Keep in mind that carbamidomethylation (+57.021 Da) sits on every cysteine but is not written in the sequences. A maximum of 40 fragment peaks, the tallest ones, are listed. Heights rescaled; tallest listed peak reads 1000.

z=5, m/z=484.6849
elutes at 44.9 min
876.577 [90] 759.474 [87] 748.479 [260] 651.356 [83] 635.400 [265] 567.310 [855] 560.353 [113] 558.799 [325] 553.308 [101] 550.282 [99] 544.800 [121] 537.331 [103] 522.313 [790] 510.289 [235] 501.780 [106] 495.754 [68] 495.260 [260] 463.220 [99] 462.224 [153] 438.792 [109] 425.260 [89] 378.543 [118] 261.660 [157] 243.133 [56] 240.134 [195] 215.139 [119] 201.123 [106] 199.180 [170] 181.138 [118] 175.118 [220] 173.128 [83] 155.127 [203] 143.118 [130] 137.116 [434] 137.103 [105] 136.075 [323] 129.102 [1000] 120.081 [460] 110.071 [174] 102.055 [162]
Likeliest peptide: KAIRGHLENNPALEKLLPHIR (good)
Modified residues: none
Chemical formula: C108H183N35O28
Monoisotopic mass: 2418.3972 Da
Mass error: -3.7 ppm
Share of listed intensity explained: 48%
Bonds covered: 9 of 20
Interpreted peaks:
102.055: imm. E
110.071: imm. H
175.118: y1
215.139: internal-LE-CO
243.133: internal-LE
261.660: y4(2+)
378.543: b10(3+)
425.260: y3
438.792: y7(2+)
501.780: b9-NH3(2+)
510.289: b9(2+)
522.313: y4
558.799: b10-NH3(2+)
567.310: b10(2+)
635.400: y5
651.356: b12(2+)
748.479: y6
876.577: y7

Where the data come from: The biological material was derived from Homo sapiens. Experimental condition: material: cell lysate; method: SILAC, Q Exactive; silac pair: MCF-10A vs MCF-7. Proteins were subjected to digestion with trypsin. Fragmentation technique: HCD.